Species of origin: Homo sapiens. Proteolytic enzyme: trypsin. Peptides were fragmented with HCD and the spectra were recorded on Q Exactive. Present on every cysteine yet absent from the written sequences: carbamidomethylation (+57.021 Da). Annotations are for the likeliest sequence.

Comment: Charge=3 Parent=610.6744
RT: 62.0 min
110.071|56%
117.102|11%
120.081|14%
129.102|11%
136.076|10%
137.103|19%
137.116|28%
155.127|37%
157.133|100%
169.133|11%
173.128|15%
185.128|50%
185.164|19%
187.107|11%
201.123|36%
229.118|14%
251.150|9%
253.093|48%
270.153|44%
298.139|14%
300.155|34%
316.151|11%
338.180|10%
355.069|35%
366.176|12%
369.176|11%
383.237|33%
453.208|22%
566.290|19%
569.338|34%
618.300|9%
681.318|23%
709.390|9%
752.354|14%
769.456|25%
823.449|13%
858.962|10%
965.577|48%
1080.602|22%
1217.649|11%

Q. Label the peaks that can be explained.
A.
m/z 155.127: y1 +K(+8.01)
m/z 270.153: y2 +D
m/z 383.237: y3 +L
m/z 569.338: y5 +SV
m/z 769.456: y7 +SI
m/z 965.577: y9 +PV
m/z 1080.602: y10 +D
m/z 1217.649: y11 +H
m/z 709.390: y13++ +SL
m/z 823.449: y15++ +DI
m/z 858.962: y16++ +A
m/z 185.128: b2 +LA
m/z 300.155: b3 +D
m/z 137.116: y1-H2O
m/z 157.133: a2
m/z 173.128: int(IS-CO)
m/z 187.107: int(VS)
m/z 201.123: int(IS)
m/z 229.118: int(DI)
m/z 251.150: int(LH)
m/z 253.093: int(HD)
m/z 298.139: int(DIS-H2O)
m/z 316.151: int(DIS)
m/z 338.180: int(SLH)
m/z 366.176: int(LHD)
m/z 453.208: int(SLHD)
m/z 110.071: immonium H

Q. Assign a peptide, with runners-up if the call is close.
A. LADISLHDPVSISVLDK(+8.01), probability 99%